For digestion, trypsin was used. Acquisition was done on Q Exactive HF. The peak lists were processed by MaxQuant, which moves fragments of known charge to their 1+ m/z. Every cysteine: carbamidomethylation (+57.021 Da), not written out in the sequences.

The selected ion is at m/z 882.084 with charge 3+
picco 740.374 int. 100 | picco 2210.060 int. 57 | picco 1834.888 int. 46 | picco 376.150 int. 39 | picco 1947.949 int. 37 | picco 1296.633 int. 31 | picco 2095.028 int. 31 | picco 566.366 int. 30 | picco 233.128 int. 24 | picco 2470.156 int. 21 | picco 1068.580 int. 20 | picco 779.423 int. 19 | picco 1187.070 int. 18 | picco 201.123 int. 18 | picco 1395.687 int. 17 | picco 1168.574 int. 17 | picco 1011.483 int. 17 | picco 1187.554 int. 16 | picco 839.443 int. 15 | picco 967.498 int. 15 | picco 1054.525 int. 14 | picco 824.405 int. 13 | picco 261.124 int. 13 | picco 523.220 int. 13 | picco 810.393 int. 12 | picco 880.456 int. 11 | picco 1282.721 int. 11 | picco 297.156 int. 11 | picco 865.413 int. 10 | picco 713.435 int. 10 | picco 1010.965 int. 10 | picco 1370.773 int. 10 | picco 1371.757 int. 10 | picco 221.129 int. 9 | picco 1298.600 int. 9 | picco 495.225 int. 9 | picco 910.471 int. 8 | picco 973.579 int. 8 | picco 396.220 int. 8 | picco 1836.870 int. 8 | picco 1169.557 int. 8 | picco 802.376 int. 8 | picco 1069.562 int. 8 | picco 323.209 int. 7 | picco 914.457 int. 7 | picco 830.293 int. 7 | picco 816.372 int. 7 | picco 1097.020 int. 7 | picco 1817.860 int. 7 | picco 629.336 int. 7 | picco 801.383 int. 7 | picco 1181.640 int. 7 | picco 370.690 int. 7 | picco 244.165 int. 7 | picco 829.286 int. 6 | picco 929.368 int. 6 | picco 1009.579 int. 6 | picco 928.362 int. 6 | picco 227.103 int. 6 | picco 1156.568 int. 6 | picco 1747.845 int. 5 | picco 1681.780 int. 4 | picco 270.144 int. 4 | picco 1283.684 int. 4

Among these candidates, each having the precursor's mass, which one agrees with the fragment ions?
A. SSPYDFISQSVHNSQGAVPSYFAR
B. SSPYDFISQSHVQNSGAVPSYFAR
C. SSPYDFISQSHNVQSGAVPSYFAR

The answer is B, SSPYDFISQSHVQNSGAVPSYFAR. Number of matched b and y ions: 14 for A, 17 for B and 15 for C.

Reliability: 99%
Explained peaks: y6 740.374, y6^2+ 370.690, y7 +V 839.443, y8 +A 910.471, y9 +G 967.498, y10 +S 1054.525, y11 +N 1168.574, y12 +Q 1296.633, y13 +V 1395.687, y15^2+ +SH 810.393, y16 +Q 1747.845, y17 +S 1834.888, y18 +I 1947.949, y19 +F 2095.028, y20 +D 2210.060, y21^2+ +Y 1187.070, b23 2470.156, y15-H2O^2+ 801.383, y16-H2O^2+ 865.413, y17-NH3 1817.860, y20-NH3^2+ 1097.020, internal IS 201.123, internal PY-CO 233.128, internal PY 261.124, internal PYD 376.150, internal PSYF 495.225, internal PYDF 523.220